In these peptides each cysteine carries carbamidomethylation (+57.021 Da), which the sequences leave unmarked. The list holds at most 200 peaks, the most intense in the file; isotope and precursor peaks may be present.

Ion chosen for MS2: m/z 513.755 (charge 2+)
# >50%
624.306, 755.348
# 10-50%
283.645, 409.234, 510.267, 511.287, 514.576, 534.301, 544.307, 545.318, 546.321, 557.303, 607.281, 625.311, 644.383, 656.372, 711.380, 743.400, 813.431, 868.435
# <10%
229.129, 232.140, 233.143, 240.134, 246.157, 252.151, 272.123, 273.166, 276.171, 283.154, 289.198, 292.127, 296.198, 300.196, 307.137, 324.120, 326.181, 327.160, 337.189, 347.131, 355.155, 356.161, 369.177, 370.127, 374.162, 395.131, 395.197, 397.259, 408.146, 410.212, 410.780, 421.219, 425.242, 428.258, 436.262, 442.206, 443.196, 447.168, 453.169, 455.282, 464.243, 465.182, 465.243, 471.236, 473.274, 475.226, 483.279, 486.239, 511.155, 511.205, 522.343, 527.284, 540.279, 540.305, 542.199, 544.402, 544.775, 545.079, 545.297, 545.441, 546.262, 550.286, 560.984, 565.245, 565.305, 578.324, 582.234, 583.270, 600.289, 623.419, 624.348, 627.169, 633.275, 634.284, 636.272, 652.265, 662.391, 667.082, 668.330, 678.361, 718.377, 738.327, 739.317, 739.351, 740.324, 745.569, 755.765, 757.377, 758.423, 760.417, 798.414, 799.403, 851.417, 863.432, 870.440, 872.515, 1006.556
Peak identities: [(229.13, "y2-NH3+"), (246.16, "y2+"), (369.18, "y6-H2O++"), (510.27, "y4+"), (600.29, "b6-H2O+"), (607.28, "y5-NH3+"), (624.31, "y5+"), (625.31, "y5+ isotope"), (738.33, "y6-NH3+"), (755.35, "y6+"), (851.42, "y7-NH3+"), (868.44, "y7+")]
Ranking: {"SALMNTYAR": 0.99}
PTMs: none | Molecular formula: C43H71N13O14S | Theoretical neutral mass: 1025.4964 Da | Intensity explained: 33% | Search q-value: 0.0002 | Species: Caulobacter vibrioides | Observed mass: 1025.495 Da

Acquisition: The specimen is from Caulobacter vibrioides NA1000. Sample details: strain: NA1000; material: whole cells. Proteolysis: trypsin. Instrument = timsTOF Pro.